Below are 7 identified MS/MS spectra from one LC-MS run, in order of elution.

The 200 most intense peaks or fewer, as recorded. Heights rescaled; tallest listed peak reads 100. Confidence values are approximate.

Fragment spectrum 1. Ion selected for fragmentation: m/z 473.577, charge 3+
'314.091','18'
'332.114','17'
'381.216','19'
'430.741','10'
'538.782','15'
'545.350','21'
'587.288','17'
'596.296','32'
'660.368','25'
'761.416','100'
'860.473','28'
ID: NLDDTVTDEKLR
Confidence: 0.99
Backbone bonds with an ion: 6 of 11
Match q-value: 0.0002
Observed mass: 1417.709 Da
Interpreted peaks:
- y6, 761.42
- y10^2+, 596.30
- y7, 860.47
- y5, 660.37
- y4, 545.35
- y6^2+, 381.22
- y10-18^2+, 587.29
- y9^2+, 538.78
- y7^2+, 430.74

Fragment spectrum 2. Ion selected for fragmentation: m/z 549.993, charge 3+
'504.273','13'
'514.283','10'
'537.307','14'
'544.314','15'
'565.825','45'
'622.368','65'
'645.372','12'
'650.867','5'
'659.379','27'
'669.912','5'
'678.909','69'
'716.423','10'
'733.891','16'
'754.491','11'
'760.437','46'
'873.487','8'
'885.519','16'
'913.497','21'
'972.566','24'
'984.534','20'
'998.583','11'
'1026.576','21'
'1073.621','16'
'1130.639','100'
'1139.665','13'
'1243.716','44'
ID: KYLLGTSMARPVIAK
Confidence: 0.99
Backbone bonds with an ion: 9 of 14
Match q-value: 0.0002
Observed mass: 1646.957 Da
Interpreted peaks:
- y11, 1130.64
- y13^2+, 678.91
- y12^2+, 622.37
- y14^2+, 760.44
- y11^2+, 565.83
- y12, 1243.72
- b12^2+, 659.38
- y9, 972.57
- y8, 885.52
- y10, 1073.62
- parent-17^3+, 544.31
- y10^2+, 537.31
- y7, 754.49
- y13-18^2+, 669.91
- b12-17^2+, 650.87

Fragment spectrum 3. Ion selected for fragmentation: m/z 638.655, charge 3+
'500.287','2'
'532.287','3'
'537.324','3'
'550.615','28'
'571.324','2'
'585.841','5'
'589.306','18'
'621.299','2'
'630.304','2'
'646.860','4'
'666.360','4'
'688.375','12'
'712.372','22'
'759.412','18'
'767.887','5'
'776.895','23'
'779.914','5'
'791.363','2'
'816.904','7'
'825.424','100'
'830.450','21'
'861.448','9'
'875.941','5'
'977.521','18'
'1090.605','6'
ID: YTPEMLREEVEAYKR
Confidence: 0.99
Backbone bonds with an ion: 7 of 14
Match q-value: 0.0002
Observed mass: 1912.943 Da
Interpreted peaks:
- y13^2+, 825.42
- y13^3+, 550.62
- y12^2+, 776.90
- y11^2+, 712.37
- y13-17^2+, 816.90
- y12-18^2+, 767.89
- y14^2+, 875.94
- y10^2+, 646.86
- y5, 666.36
- y4, 537.32

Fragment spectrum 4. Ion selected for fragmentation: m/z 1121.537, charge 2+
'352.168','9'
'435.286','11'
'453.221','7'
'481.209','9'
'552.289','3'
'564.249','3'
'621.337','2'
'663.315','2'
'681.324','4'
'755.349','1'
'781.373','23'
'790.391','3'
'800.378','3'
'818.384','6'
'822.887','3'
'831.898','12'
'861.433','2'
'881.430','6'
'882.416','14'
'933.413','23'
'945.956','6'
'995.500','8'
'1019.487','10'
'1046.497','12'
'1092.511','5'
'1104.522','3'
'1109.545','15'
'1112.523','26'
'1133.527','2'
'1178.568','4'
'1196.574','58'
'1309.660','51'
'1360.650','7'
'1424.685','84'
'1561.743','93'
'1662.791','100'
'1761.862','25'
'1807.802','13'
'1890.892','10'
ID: GFFEVTHDISNLTC[Carbamidomethyl]ADFLR
Confidence: 0.99
Backbone bonds with an ion: 14 of 18
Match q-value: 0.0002
Observed mass: 2241.059 Da
Interpreted peaks:
- y14, 1662.79
- y13, 1561.74
- y12, 1424.69
- y10, 1196.57
- y11, 1309.66
- parent-18^2+, 1112.52
- y15, 1761.86
- b8, 933.41
- y6, 781.37
- y9, 1109.55
- y7, 882.42
- b16, 1807.80
- b9, 1046.50
- y14^2+, 831.90
- y16, 1890.89
- y17^2+, 1019.49
- b4, 481.21
- b3, 352.17
- y8, 995.50
- b12, 1360.65
- b7, 818.38
- y16^2+, 945.96
- y15^2+, 881.43
- y9-17, 1092.51
- y10-18, 1178.57
- b6, 681.32
- b7-18, 800.38
- y14-18^2+, 822.89
- a7, 790.39
- b10, 1133.53
- b6-18, 663.32
- y5, 621.34

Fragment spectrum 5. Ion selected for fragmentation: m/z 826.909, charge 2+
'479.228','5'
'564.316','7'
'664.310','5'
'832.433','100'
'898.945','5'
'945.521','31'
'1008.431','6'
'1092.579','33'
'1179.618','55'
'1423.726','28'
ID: NDPFSFLPQGFLDR
Confidence: 0.90
Backbone bonds with an ion: 5 of 13
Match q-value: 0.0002
Observed mass: 1651.803 Da
Interpreted peaks:
- y7, 832.43
- y10, 1179.62
- y9, 1092.58
- y8, 945.52
- y12, 1423.73
- PFSF internal, 479.23

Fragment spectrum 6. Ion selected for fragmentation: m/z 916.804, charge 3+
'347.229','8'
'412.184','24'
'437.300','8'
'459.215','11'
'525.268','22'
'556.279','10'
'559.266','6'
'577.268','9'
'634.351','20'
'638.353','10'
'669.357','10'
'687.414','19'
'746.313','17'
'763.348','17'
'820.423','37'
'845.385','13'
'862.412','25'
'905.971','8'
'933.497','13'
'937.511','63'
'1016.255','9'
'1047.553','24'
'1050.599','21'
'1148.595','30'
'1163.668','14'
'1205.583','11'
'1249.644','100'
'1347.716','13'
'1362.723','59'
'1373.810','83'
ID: EVYANWVPEGQIITTNLWSAELSK
Confidence: 0.90
Backbone bonds with an ion: 11 of 23
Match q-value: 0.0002
Observed mass: 2747.390 Da
Interpreted peaks:
- y11, 1249.64
- y12, 1362.72
- y7, 820.42
- y10, 1148.60
- b7, 862.41
- PEGQ internal, 412.18
- y9, 1047.55
- PEGQI internal, 525.27
- y6, 634.35
- b6, 763.35
- b6-17, 746.31
- y8, 933.50
- b7-17, 845.39
- PEGQII internal, 638.35
- b5, 577.27
- y3, 347.23

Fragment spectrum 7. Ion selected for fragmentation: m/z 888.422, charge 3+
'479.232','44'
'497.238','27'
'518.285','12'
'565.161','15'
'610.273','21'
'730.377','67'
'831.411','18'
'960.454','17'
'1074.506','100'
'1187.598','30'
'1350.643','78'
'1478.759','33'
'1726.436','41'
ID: [Gln->pyro-Glu]-QAVQSMVQQAMQYIDQTPDIETR
Confidence: 0.90
Backbone bonds with an ion: 7 of 22
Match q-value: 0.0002
Observed mass: 2662.244 Da
Interpreted peaks:
- y9, 1074.51
- y11, 1350.64
- y6, 730.38
- b5-18, 479.23
- y10, 1187.60
- b5, 497.24
- b6-18, 610.27
- y7, 831.41
- y16-17^2+, 960.45
- y4, 518.29

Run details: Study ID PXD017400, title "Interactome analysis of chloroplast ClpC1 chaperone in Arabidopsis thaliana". Origin (species): Arabidopsis thaliana. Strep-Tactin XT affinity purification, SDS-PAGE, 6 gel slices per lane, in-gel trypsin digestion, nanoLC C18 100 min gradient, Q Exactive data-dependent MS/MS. Recorded for this sample: material: rosette leaf, StrepTactin affinity eluate. The digesting enzyme was trypsin. Tandem mass spectra were obtained on Q Exactive.